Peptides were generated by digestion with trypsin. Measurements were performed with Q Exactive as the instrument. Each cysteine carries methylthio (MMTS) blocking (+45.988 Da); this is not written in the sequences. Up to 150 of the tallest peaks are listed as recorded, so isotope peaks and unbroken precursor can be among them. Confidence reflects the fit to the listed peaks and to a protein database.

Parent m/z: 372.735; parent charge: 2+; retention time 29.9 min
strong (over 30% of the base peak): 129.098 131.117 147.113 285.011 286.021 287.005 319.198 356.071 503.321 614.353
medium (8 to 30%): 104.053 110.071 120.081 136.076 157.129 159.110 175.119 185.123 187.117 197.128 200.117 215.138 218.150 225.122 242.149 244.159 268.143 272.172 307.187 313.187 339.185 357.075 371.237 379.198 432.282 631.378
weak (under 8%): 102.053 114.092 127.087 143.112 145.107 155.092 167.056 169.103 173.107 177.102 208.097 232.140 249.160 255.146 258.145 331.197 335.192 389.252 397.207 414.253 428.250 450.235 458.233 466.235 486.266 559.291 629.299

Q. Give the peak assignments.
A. y(1)+ (147.11); y(2)+ (218.15); b(2)-NH3+ (225.12); b(2)+ (242.15); y(6)-H2O++ (307.19); b(3)+ (313.19); y(3)+ (319.20); y(4)+ (432.28); y(5)+ (503.32); y(6)-NH3+ (614.35); y(6)+ (631.38)

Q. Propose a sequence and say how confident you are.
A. IQALTAK
Certainty: near certain

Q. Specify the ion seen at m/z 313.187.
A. m/z 313.187: b(3)+, the first 3 residues (IQA), charge 1+.